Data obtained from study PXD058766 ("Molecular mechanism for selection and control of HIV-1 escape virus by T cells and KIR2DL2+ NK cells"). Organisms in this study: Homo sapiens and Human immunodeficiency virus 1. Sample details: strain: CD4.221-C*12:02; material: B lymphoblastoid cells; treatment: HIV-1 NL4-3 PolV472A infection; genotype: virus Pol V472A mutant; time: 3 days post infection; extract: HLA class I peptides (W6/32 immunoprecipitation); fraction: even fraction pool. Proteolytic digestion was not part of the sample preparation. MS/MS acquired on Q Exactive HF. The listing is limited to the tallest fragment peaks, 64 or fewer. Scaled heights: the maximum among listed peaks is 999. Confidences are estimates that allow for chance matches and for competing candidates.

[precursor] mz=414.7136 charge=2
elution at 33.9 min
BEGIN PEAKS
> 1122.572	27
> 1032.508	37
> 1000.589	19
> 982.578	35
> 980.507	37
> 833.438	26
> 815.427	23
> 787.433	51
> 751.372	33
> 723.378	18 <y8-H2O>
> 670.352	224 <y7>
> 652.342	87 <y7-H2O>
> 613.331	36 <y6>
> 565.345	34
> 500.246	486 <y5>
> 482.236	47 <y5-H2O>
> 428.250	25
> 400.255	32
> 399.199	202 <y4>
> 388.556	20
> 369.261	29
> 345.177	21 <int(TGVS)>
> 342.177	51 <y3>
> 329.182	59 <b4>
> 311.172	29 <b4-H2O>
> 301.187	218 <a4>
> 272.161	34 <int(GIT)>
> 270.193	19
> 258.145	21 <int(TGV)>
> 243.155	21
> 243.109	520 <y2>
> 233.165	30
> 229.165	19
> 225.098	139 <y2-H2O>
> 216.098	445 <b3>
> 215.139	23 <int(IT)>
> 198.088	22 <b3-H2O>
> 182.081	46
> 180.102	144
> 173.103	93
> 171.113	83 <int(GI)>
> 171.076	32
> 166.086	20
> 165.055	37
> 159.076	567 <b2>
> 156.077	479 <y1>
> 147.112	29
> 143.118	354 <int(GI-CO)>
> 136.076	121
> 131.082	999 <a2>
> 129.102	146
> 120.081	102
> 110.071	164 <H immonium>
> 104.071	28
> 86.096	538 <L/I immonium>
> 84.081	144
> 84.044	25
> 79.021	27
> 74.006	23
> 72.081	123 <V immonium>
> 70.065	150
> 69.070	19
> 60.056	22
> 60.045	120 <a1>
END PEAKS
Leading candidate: SAGITGVSH
Conf.: 99%
Modifications: none
Precursor mass error: -1.3 ppm
Cleavages seen: 7 of 8
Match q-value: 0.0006
Order not fixed by the main ion series: S1-A2